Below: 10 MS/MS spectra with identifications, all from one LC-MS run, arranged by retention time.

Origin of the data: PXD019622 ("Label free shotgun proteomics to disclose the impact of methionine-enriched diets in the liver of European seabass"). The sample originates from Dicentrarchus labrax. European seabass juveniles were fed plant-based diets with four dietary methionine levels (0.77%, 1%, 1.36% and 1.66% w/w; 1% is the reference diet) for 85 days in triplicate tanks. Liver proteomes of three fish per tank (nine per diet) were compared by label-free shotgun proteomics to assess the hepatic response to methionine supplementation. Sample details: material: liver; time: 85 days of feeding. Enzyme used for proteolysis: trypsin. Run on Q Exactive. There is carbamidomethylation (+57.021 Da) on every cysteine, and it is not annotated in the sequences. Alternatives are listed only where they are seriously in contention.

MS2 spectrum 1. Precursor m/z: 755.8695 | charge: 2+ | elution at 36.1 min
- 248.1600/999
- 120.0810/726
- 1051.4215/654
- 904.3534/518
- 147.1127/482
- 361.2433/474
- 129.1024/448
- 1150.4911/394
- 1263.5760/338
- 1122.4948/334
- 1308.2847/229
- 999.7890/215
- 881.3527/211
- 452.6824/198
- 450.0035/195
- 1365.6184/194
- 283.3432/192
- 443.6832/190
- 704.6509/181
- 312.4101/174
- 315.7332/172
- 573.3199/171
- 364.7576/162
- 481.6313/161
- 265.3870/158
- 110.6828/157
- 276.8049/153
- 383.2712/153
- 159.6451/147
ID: RNECENTFVLTK
Reliability: 90%
Alternative assignments: n/a
Monoisotopic mass: 1509.7246 Da; Stretches of unproven order: R1-T7
Ion assignments:
* 147.1127 = y1
* 248.1600 = y2
* 361.2433 = y3
* 904.3534 = b7
* 452.6824 = b7++
* 1051.4215 = b8
* 1150.4911 = b9
* 1263.5760 = b10
* 129.1024 = y1-H2O
* 1122.4948 = a9
* 120.0810 = immonium F

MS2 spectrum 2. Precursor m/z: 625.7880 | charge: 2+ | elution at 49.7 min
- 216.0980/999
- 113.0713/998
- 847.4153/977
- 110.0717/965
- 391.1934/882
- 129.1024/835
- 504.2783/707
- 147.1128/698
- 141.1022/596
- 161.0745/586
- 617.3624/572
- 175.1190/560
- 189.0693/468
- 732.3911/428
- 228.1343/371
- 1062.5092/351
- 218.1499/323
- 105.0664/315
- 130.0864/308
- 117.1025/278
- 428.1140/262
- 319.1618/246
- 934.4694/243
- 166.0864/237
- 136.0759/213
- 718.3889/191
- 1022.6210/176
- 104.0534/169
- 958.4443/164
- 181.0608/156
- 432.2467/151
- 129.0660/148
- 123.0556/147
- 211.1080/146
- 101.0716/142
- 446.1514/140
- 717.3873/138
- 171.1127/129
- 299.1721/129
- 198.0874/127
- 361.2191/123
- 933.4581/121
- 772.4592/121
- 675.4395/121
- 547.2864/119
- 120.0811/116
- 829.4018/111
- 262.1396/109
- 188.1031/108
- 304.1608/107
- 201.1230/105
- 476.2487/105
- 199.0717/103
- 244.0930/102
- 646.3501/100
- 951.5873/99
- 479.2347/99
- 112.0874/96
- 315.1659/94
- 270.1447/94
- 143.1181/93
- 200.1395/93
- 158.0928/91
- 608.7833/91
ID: GMSQDDLISER
Reliability: 99%
Alternative assignments: n/a
Monoisotopic mass: 1249.5609 Da; Source protein: Stomatin (EPB72)-like 3b (stoml3b, A0A8C4H4Y3); Organism: Dicentrarchus labrax; Stretches of unproven order: G1-M2, S3-Q4
Ion assignments:
* 175.1190 = y1
* 304.1608 = y2
* 391.1934 = y3
* 504.2783 = y4
* 617.3624 = y5
* 732.3911 = y6
* 847.4153 = y7
* 1062.5092 = y9
* 189.0693 = b2
* 158.0928 = y1-NH3
* 829.4018 = y7-H2O
* 958.4443 = y8-NH3
* 479.2347 = y8-H2O++
* 161.0745 = a2
* 446.1514 = internal SQDD
* 101.0716 = immonium Q
* 104.0534 = immonium M
* 112.0874 = immonium R-NH3

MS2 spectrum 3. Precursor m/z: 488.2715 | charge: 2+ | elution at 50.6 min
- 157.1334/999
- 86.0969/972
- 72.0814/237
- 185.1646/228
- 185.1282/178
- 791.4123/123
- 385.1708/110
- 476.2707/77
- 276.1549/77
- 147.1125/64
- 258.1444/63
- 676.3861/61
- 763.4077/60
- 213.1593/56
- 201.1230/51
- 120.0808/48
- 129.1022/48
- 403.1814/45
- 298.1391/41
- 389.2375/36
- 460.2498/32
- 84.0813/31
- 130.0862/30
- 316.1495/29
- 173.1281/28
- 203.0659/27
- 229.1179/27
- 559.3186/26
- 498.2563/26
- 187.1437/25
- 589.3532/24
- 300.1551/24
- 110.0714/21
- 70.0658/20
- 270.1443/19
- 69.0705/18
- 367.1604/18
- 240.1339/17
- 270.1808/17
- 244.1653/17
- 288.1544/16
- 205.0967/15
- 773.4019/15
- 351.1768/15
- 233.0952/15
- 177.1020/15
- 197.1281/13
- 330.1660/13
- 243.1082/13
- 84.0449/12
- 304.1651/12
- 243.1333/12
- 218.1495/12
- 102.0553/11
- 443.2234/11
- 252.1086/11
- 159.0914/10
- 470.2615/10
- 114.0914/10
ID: AIDSLSIEK
Reliability: 99%
Alternative assignments: n/a
Monoisotopic mass: 974.5284 Da; Source protein: Sarcosine dehydrogenase, mitochondrial (sardh, A0A8C4NZ72); Organism: Dicentrarchus labrax; Stretches of unproven order: A1-I2
Ion assignments:
* 147.1125 = y1
* 276.1549 = y2
* 389.2375 = y3
* 476.2707 = y4
* 589.3532 = y5
* 676.3861 = y6
* 791.4123 = y7
* 185.1282 = b2
* 300.1551 = b3
* 129.1022 = y1-H2O
* 130.0862 = y1-NH3
* 258.1444 = y2-H2O
* 773.4019 = y7-H2O
* 157.1334 = a2
* 173.1281 = internal SL-CO
* 201.1230 = internal SL
* 203.0659 = internal DS
* 229.1179 = internal ID
* 243.1333 = internal IE
* 270.1443 = internal SLS-H2O
* 288.1544 = internal SLS
* 298.1391 = internal IDS-H2O
* 316.1495 = internal IDS
* 330.1660 = internal SIE
* 403.1814 = internal DSLS
* 84.0449 = immonium E-H2O
* 84.0813 = immonium K-NH3
* 86.0969 = immonium L/I
* 102.0553 = immonium E
Another precursor seems to contribute: VLGFVNQAK/2 at m/z 488.28, with b2 213.1593, y2 218.1495, b3 270.1808, y4 460.2498, y5 559.3186, y7 763.4077

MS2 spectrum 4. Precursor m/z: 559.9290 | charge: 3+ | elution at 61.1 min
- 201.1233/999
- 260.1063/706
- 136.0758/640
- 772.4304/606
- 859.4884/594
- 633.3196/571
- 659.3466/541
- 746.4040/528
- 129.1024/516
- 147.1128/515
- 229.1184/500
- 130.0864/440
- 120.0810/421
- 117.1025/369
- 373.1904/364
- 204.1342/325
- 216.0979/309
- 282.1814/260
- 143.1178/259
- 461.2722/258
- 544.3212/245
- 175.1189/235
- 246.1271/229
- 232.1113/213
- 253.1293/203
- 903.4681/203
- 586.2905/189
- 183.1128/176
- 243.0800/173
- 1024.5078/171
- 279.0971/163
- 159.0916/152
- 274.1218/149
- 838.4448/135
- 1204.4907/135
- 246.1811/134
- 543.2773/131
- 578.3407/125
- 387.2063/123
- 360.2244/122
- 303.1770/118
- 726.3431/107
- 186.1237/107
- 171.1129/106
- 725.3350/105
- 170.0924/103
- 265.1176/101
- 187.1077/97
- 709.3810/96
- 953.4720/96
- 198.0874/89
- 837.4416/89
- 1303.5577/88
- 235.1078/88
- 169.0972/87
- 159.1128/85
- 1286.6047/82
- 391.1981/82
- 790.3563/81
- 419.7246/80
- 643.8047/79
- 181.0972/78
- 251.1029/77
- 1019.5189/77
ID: VEYDFADDRYSAVK
Reliability: 99%
Alternative assignments: n/a
Monoisotopic mass: 1676.7682 Da; Source protein: UDP-glucose ceramide glucosyltransferase-like 1 (uggt1, A0A8C4EMN8); Organism: Dicentrarchus labrax; Stretches of unproven order: V1-E2, D8-S11
Ion assignments:
* 147.1128 = y1
* 246.1811 = y2
* 159.1128 = y3++
* 838.4448 = y7
* 419.7246 = y7++
* 953.4720 = y8
* 1024.5078 = y9
* 586.2905 = y10++
* 1286.6047 = y11
* 643.8047 = y11++
* 725.3350 = y12++
* 229.1184 = b2
* 129.1024 = y1-H2O
* 130.0864 = y1-NH3
* 201.1233 = a2
* 120.0810 = immonium F
* 136.0758 = immonium Y

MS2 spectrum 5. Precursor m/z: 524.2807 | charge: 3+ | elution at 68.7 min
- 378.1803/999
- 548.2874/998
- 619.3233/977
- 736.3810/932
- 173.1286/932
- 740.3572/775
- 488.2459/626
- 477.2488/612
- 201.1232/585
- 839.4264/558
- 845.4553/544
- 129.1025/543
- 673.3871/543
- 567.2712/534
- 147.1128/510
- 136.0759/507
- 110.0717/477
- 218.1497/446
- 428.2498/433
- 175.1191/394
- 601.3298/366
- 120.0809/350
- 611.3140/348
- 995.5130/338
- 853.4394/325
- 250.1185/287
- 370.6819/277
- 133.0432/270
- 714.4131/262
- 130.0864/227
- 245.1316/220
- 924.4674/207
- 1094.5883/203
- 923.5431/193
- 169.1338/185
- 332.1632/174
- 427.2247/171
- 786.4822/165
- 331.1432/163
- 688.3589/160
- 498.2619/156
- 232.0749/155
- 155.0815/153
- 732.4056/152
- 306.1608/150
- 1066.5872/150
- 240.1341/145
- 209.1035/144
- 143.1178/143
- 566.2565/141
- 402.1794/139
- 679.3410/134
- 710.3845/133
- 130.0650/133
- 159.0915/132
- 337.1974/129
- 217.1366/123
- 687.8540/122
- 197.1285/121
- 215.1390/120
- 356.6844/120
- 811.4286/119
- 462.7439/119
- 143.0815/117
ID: VPDRLEELAAVCAK
Reliability: 99%
Alternative assignments: n/a
Monoisotopic mass: 1569.8185 Da; Stretches of unproven order: D3-E6
Ion assignments:
* 147.1128 = y1
* 218.1497 = y2
* 378.1803 = y3
* 477.2488 = y4
* 548.2874 = y5
* 619.3233 = y6
* 732.4056 = y7
* 687.8540 = y12++
* 736.3810 = y13++
* 197.1285 = b2
* 710.3845 = b6
* 839.4264 = b7
* 1094.5883 = b10
* 129.1025 = y1-H2O
* 130.0864 = y1-NH3
* 201.1232 = y2-NH3
* 679.3410 = y12-NH3++
* 169.1338 = a2
* 811.4286 = a7
* 1066.5872 = a10
* 331.1432 = internal AVC
* 402.1794 = internal AAVC
* 611.3140 = internal PDRLE
* 740.3572 = internal PDRLEE
* 133.0432 = immonium C(cam)
* 688.3589 = y12++ 13C

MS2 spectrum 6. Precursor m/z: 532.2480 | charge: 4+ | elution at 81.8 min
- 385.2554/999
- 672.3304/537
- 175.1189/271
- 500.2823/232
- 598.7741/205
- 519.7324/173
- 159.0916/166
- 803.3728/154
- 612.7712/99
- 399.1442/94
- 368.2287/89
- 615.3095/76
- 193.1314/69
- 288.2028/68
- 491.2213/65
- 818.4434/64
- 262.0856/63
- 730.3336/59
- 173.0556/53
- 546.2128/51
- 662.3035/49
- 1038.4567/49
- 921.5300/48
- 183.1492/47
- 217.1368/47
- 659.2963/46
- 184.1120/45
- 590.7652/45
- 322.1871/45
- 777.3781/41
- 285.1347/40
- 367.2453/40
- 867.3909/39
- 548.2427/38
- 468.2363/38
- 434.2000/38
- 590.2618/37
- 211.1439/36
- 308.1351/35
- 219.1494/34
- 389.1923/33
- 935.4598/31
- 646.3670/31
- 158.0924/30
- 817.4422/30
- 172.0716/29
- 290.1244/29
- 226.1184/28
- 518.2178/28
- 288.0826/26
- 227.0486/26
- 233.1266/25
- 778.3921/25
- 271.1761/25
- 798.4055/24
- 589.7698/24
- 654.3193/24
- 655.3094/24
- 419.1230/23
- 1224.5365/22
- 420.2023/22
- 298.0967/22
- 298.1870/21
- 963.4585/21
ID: TCHFLAHNGWVMGDDPLR
Reliability: 99%
Alternative assignments: n/a
Monoisotopic mass: 2124.9622 Da; Source protein: Glycogen debranching enzyme (agla, A0A8C4DB78); Organism: Dicentrarchus labrax; Stretches of unproven order: T1-C2
Ion assignments:
* 175.1189 = y1
* 288.2028 = y2
* 385.2554 = y3
* 193.1314 = y3++
* 500.2823 = y4
* 615.3095 = y5
* 672.3304 = y6
* 803.3728 = y7
* 262.0856 = b2
* 399.1442 = b3
* 546.2128 = b4
* 659.2963 = b5
* 730.3336 = b6
* 867.3909 = b7
* 434.2000 = b7++
* 491.2213 = b8++
* 1038.4567 = b9
* 519.7324 = b9++
* 1224.5365 = b10
* 612.7712 = b10++
* 662.3035 = b11++
* 158.0924 = y1-NH3
* 271.1761 = y2-NH3
* 367.2453 = y3-H2O
* 368.2287 = y3-NH3
* 654.3193 = y6-H2O
* 655.3094 = y6-NH3
* 518.2178 = a4
* 172.0716 = internal NG
* 173.0556 = internal GD
* 183.1492 = internal PL-CO
* 211.1439 = internal PL
* 285.1347 = internal HF
* 288.0826 = internal GDD
* 298.0967 = internal CH
* 322.1871 = internal LAH
* 419.1230 = internal MGDD
* 159.0916 = immonium W

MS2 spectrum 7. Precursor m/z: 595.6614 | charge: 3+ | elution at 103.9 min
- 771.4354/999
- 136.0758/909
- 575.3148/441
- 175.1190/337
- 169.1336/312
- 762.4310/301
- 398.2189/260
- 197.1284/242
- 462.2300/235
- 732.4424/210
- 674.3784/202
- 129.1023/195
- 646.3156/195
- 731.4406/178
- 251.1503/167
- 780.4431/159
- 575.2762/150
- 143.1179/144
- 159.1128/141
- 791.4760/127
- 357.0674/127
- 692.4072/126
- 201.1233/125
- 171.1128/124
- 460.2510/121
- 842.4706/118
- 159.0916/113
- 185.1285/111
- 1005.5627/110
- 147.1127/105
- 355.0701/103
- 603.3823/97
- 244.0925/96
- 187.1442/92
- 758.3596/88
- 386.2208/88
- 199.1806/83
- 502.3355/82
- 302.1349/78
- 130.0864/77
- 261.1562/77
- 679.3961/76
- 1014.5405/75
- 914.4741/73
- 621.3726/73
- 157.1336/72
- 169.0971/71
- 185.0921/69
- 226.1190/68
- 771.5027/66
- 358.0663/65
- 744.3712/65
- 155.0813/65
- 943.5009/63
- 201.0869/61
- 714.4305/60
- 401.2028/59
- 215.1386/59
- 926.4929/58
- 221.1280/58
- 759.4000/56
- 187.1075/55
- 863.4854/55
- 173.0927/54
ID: IHFPLATYAPVISAER
Reliability: 99%
Alternative assignments: n/a
Monoisotopic mass: 1783.9621 Da; Source protein: Tubulin alpha chain (Q7T1F9); Organism: Dicentrarchus labrax; Stretches of unproven order: I1-H2, P4-A6, S13-E15
Ion assignments:
* 175.1190 = y1
* 462.2300 = y4
* 575.3148 = y5
* 674.3784 = y6
* 771.4354 = y7
* 386.2208 = y7++
* 842.4706 = y8
* 251.1503 = b2
* 398.2189 = b3
* 679.3961 = b6
* 780.4431 = b7
* 943.5009 = b8
* 1014.5405 = b9
* 759.4000 = y14-NH3++
* 762.4310 = b7-H2O
* 155.0813 = internal AT-H2O
* 157.1336 = internal LA-CO
* 169.0971 = internal AP
* 169.1336 = internal PV-CO
* 173.0927 = internal AT
* 185.1285 = internal LA
* 197.1284 = internal PV
* 201.0869 = internal AE
* 201.1233 = internal IS
* 401.2028 = internal ISAE
* 136.0758 = immonium Y

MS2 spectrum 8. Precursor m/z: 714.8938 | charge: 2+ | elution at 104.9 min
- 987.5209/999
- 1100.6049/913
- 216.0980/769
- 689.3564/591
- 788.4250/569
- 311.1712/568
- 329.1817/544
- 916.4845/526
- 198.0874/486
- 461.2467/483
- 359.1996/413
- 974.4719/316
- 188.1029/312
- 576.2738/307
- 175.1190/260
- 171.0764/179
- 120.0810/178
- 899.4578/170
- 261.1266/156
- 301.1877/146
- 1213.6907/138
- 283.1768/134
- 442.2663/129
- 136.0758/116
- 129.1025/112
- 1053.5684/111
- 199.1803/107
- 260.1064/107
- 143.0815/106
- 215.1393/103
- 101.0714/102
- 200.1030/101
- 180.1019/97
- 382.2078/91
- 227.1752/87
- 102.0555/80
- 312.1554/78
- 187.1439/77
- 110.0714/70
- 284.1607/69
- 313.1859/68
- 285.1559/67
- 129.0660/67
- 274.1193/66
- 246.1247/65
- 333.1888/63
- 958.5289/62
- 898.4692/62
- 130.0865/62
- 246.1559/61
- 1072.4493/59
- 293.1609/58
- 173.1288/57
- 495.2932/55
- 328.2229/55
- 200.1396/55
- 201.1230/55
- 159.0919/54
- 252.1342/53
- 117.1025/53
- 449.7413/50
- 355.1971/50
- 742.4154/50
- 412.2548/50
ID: NTILAQVLDQSAR
Reliability: 99%
Alternative assignments: n/a
Monoisotopic mass: 1427.7732 Da; Source protein: Programmed cell death protein 5 (A0A8P4G5A4); Organism: Dicentrarchus labrax; Stretches of unproven order: N1-T2
Ion assignments:
* 175.1190 = y1
* 246.1559 = y2
* 333.1888 = y3
* 461.2467 = y4
* 576.2738 = y5
* 689.3564 = y6
* 788.4250 = y7
* 916.4845 = y8
* 987.5209 = y9
* 1100.6049 = y10
* 1213.6907 = y11
* 216.0980 = b2
* 329.1817 = b3
* 442.2663 = b4
* 898.4692 = y8-H2O
* 899.4578 = y8-NH3
* 449.7413 = y8-H2O++
* 198.0874 = b2-H2O
* 311.1712 = b3-H2O
* 312.1554 = b3-NH3
* 495.2932 = b5-H2O
* 188.1029 = a2
* 301.1877 = a3
* 187.1439 = internal TI-CO
* 199.1803 = internal IL-CO
* 200.1030 = internal AQ
* 215.1393 = internal TI
* 227.1752 = internal IL
* 313.1859 = internal LAQ
* 328.2229 = internal TIL
* 412.2548 = internal LAQV
* 101.0714 = immonium Q

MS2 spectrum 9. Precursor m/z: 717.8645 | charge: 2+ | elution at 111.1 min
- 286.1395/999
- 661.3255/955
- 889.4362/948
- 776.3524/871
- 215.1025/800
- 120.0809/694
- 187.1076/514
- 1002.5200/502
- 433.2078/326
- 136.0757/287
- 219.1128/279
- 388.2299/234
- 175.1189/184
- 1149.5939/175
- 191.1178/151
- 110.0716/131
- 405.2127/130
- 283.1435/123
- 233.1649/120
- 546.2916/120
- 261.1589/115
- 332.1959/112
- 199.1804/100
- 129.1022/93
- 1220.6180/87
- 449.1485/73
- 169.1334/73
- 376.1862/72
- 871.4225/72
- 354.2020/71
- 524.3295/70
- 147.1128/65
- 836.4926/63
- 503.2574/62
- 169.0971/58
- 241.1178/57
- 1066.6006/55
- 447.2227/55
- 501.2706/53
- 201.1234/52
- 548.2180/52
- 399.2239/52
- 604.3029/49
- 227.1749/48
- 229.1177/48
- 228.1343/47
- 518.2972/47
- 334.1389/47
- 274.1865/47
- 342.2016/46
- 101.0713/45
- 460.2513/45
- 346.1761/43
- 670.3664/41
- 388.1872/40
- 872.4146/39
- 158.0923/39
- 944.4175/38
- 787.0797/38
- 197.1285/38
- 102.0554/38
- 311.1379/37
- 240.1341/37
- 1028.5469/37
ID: DVAFLIDGTDNVR
Reliability: 99%
Alternative assignments: n/a
Monoisotopic mass: 1433.7151 Da; Stretches of unproven order: D1-V2
Ion assignments:
* 175.1189 = y1
* 274.1865 = y2
* 388.2299 = y3
* 503.2574 = y4
* 604.3029 = y5
* 661.3255 = y6
* 776.3524 = y7
* 889.4362 = y8
* 1002.5200 = y9
* 1149.5939 = y10
* 1220.6180 = y11
* 215.1025 = b2
* 286.1395 = b3
* 433.2078 = b4
* 546.2916 = b5
* 158.0923 = y1-NH3
* 871.4225 = y8-H2O
* 872.4146 = y8-NH3
* 187.1076 = a2
* 405.2127 = a4
* 518.2972 = a5
* 191.1178 = internal AF-CO
* 199.1804 = internal LI-CO
* 201.1234 = internal ID-CO
* 219.1128 = internal AF
* 227.1749 = internal LI
* 229.1177 = internal ID
* 233.1649 = internal FL-CO
* 261.1589 = internal FL
* 332.1959 = internal AFL
* 342.2016 = internal LID
* 399.2239 = internal LIDG
* 120.0809 = immonium F

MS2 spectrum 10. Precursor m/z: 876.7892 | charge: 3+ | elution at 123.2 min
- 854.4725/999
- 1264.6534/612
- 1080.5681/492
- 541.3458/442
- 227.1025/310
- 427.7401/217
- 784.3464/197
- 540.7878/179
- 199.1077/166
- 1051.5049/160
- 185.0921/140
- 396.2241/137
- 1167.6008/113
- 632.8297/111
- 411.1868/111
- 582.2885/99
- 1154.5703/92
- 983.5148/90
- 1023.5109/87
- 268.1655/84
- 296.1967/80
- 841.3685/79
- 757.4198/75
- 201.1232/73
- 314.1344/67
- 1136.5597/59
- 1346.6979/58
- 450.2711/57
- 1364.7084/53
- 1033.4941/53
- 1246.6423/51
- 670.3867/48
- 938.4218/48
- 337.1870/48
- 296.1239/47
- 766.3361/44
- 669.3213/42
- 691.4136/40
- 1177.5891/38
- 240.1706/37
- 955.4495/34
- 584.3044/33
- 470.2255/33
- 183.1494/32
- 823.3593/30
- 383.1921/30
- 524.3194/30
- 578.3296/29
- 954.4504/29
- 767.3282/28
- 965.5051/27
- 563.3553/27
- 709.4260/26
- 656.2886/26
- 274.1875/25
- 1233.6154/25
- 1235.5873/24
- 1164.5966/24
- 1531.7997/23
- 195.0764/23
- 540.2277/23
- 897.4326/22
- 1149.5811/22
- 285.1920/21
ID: LSIPGLQGESDGPLPSPEPSEPGLVR
Reliability: 99%
Alternative assignments: n/a
Monoisotopic mass: 2627.3443 Da; Source protein: Fatty acid synthase (FAS, A0A291P0K6); Organism: Dicentrarchus labrax; Stretches of unproven order: L1-S2, I3-Q7, G8-D11, P13-L14, P22-L24, V25-R26
Ion assignments:
* 274.1875 = y2
* 541.3458 = y5
* 670.3867 = y6
* 757.4198 = y7
* 854.4725 = y8
* 427.7401 = y8++
* 983.5148 = y9
* 1080.5681 = y10
* 540.7878 = y10++
* 1167.6008 = y11
* 584.3044 = y11++
* 1264.6534 = y12
* 632.8297 = y12++
* 1531.7997 = y15
* 201.1232 = b2
* 709.4260 = b7
* 1154.5703 = b12
* 1364.7084 = b14
* 524.3194 = y5-NH3
* 1149.5811 = y11-H2O
* 1246.6423 = y12-H2O
* 296.1967 = b3-H2O
* 450.2711 = b5-H2O
* 563.3553 = b6-H2O
* 691.4136 = b7-H2O
* 1136.5597 = b12-H2O
* 1233.6154 = b13-H2O
* 1346.6979 = b14-H2O
* 185.0921 = internal PS
* 199.1077 = internal PE-CO
* 227.1025 = internal PE
* 268.1655 = internal IPG
* 296.1239 = internal SPE-H2O
* 314.1344 = internal SPE
* 383.1921 = internal DGPL
* 396.2241 = internal PGLQ
* 411.1868 = internal PSPE
* 540.2277 = internal PEPSE
* 582.2885 = internal PGLQGE